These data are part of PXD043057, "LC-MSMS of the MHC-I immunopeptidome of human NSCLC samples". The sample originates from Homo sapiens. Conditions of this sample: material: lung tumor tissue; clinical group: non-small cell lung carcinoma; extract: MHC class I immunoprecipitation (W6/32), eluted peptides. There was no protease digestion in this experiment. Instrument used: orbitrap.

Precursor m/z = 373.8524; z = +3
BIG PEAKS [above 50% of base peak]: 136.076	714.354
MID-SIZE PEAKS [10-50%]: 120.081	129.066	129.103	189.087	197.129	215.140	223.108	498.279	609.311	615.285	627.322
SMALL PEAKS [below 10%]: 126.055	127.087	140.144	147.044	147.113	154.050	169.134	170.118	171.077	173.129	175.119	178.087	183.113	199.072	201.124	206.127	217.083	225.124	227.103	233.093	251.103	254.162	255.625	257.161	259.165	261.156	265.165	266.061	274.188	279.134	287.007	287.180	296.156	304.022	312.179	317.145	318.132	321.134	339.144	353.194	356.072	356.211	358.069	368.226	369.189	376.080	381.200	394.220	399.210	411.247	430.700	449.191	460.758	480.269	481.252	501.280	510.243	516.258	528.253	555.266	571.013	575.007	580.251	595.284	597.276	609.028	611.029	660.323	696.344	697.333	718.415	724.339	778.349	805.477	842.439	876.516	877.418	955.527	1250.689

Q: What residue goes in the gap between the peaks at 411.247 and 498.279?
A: The gap comes to 87.032. The residue that fits is serine (S), residue mass 87.032.

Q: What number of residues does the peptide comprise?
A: 9 residues.

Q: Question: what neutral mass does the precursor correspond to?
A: Subtract 1.00728 from the m/z and multiply the result by 3: 1118.535 Da.

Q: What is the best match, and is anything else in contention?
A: EIYSESHRV
Reliability: 0.99

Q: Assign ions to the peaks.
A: imm. Y at 136.076, y6 at 714.354, y4 at 498.279, y5 at 627.322, a2 at 215.140, y5-18 at 609.311, int. SE-28 at 189.087, int. YS-28 at 223.108, y3 at 411.247, y6-18 at 696.344, int. SE at 217.083, y7 at 877.418, y2 at 274.188, int. YS at 251.103, y6-17 at 697.333, y3(2+) at 206.127, int. YS-18 at 233.093, y3-17 at 394.220, y4-17 at 481.252, y7-17(2+) at 430.700, int. ESHR at 510.243, b2-18 at 225.124, y4-18 at 480.269, y2-17 at 257.161, int. SE-18 at 199.072, int. SHR at 381.200

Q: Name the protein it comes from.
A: RCC1-like G exchanging factor-like protein (RCC1L, Q96I51), residues 214 to 222.